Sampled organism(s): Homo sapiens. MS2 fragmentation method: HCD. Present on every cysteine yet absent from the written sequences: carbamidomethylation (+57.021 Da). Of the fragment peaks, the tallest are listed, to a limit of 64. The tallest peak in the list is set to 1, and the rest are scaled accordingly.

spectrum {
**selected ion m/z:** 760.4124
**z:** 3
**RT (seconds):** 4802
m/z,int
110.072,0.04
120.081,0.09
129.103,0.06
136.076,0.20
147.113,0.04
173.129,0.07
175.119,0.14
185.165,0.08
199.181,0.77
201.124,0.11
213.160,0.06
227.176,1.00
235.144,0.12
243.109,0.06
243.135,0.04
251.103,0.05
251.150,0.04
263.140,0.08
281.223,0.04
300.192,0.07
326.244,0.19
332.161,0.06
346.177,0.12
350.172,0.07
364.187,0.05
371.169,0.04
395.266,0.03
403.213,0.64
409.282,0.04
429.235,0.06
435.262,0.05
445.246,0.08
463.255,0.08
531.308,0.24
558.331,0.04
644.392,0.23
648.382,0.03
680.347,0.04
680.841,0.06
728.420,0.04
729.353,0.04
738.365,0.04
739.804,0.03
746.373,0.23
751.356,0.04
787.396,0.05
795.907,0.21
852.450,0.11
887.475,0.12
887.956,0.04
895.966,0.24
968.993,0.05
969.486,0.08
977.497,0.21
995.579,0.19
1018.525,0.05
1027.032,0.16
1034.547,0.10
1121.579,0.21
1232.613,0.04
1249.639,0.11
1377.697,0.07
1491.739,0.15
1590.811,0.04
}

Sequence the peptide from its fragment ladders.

Charge 3+ and m/z 760.4124 put the neutral mass of the precursor at 2278.215 Da.

y ladder as read from the C-terminus, with water plus a proton (19.018) as the base:
y1 175.119: +156.101 = R
y3 403.213: +228.094 = possibly D + L/I, or E + V, or M + P, or N + N
y4 531.308: +128.095 = K
y5 644.392: +113.084 = L/I
y7 887.475: +243.083 = possibly D + Q, or E + N, or G + W
y8 1034.547: +147.072 = F
y9 1121.579: +87.032 = S
y10 1249.639: +128.060 = Q
y11 1377.697: +128.058 = Q
y12 1491.739: +114.042 = N
y13 1590.811: +99.072 = V
From the last y ion up to MH+: 688.41 = a gap (residues unknown)

Take a proton (1.007) as the start and read the b series from the N-terminus:
b2 227.176: +226.169 = perhaps L/I + L/I
b3 326.244: +99.068 = V

Between the cleavages of b 326.244 and y 1590.811, by the precursor mass: 363.17 = a gap (residues unknown)

That gives <gap 226.169>V<gap 363.17>VNQQSF<gap 243.083>LK<gap 228.094>R; these steps do not settle the rest. I and L are not distinguished.

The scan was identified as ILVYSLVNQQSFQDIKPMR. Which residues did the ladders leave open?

The gap of 226.169 is IL, calculated 226.168.
The gap of 363.17 is YSL, calculated 363.179.
The gap of 243.083 is QD, calculated 243.086.
The gap of 228.094 is PM, calculated 228.093.
The whole peptide comes to 2278.214 Da, against 2278.215 measured.

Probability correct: 99%
Ions assigned:
227.176: b2
199.181: a2
403.213: y3
531.308: y4
895.966: y15^2+
644.392: y5
746.373: y12^2+
977.497: y16^2+
795.907: y13^2+
1121.579: y9
136.076: imm(Y)
326.244: b3
1027.032: y17^2+
1491.739: y12
175.119: y1
235.144: int VY-28
887.475: y7
346.177: int YSL-18
1249.639: y10
852.450: y14^2+
201.124: int SL
1034.547: y8
120.081: imm(F)
185.165: int LV-28
263.140: int VY
463.255: int LVYS
969.486: y16-17^2+ iso1
350.172: int VYS
300.192: int SLV
173.129: int SL-28
1377.697: y11
243.109: int NQ
332.161: int VYS-18
680.841: y11-17^2+
213.160: int LV
787.396: y13-17^2+
251.103: int YS
364.187: int YSL
1018.525: y17-17^2+
968.993: y16-17^2+
1590.811: y13
1232.613: y10-17
680.347: y11-18^2+
371.169: int NQQ
558.331: b5-18